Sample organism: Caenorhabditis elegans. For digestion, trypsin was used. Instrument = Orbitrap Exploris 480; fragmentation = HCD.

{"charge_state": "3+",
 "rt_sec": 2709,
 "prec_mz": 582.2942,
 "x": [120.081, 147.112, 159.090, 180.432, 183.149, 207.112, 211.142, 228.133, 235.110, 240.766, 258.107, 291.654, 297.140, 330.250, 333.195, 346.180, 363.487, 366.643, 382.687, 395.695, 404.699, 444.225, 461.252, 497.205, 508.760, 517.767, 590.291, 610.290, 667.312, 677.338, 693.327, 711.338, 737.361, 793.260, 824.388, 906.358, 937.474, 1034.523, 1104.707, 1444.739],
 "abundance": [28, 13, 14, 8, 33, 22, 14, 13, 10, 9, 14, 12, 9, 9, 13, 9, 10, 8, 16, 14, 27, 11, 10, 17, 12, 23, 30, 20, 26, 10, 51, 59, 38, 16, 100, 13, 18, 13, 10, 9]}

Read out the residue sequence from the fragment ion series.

In neutral form, the 3+ precursor at m/z 582.2942 has a mass of 1743.861 Da.

Take water plus a proton (19.018) as the start and read the y series from the C-terminus:
y1 147.112: +128.094 = K
y2 333.195: +186.083 = W
y3 461.252: +128.057 = Q
y4 590.291: +129.039 = E
y5 737.361: +147.070 = F
y6 824.388: +87.027 = S
y7 937.474: +113.086 = L/I
y8 1034.523: +97.049 = P
From the last y ion up to MH+: 710.35 = a stretch of undetermined residues

Starting from a proton (1.007), the b series reads from the N-terminus:
b? 497.205: +496.198 = a stretch of undetermined residues
b? 610.290: +113.085 = L/I
b? 711.338: +101.048 = T

Putting the steps together: <496.198>LTPLSFEQWK. This is not a full sequence. L = Leu or Ile.

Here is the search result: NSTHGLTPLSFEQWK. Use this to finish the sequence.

NSTHG weighs 496.203, for the gap of 496.198.
Whole peptide: calculated 1743.858 Da, measured 1743.861.

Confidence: 99%
Interpreted peaks: y1 147.112, y2 333.195, y3 461.252, y4 590.291, y5 737.361, y6 824.388, y7 937.474, y8 1034.523, y8 2+ 517.767, b5 497.205, b6 610.290, b7 711.338, b8 2+ 404.699, y3-NH3 444.225, y8-H2O 2+ 508.760, b6-NH3 2+ 297.140, b7-H2O 693.327, b8-H2O 2+ 395.695, int(PL-CO) 183.149, int(PL) 211.142, int(EQ) 258.107, imm. F 120.081, imm. W 159.090